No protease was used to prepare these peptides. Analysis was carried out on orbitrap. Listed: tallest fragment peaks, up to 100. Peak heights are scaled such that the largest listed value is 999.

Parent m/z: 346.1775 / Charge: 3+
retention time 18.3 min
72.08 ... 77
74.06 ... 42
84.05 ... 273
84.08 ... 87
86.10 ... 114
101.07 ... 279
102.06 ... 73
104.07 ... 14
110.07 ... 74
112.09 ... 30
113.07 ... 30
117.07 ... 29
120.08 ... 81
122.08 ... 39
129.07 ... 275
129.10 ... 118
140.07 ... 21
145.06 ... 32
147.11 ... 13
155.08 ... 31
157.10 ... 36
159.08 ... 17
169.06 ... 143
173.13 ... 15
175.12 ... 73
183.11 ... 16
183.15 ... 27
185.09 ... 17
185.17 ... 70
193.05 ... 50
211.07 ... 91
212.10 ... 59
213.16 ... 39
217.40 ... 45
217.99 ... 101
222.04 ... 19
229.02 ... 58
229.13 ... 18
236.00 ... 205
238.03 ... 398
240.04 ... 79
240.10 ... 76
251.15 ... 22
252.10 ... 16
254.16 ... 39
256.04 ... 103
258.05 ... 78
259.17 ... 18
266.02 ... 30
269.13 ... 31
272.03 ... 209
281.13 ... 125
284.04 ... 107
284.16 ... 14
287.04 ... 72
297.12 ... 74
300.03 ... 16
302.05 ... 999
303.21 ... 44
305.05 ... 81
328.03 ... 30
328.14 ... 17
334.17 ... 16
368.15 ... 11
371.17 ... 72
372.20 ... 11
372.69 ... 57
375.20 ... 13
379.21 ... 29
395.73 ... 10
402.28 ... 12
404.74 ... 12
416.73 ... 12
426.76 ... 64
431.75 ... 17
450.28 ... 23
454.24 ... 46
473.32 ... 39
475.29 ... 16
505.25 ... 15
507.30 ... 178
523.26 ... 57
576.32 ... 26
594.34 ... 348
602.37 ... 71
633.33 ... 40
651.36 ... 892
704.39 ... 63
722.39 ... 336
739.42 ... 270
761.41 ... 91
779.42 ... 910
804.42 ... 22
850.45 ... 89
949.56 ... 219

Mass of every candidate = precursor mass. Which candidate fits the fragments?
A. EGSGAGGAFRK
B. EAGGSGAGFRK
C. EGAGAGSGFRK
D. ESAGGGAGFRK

EGAGAGSGFRK, candidate C. In terms of matched b and y ions, the counts are 6 for A, 9 for B, 12 for C and 8 for D.

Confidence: high
Ions assigned: y8 779.42, y6 651.36, y5 594.34, y7 722.39, E-H2O immonium 84.05, y4 507.30, b2-H2O 169.06, y1-H2O 129.10, y8-H2O 761.41, y9 850.45, K-NH3 immonium 84.08, F immonium 120.08, b3-H2O 240.10, b4-H2O 297.12, a1 102.06, y7-H2O 704.39, y10++ 454.24, y2 303.21, y1++ 74.06, y4++ 254.16, R-NH3 immonium 112.09, y5-H2O 576.32, y3 450.28, a2 159.08, y9+++ 284.16, y1 147.11, y9-H2O++ 416.73, b5-H2O 368.15
Probable second peptide in the scan: SPIHEAVKR, charge 3, m/z 346.20; its peaks: y1 175.12, b2 185.09, y3 402.28, y4 473.32, y5 602.37, y8 949.56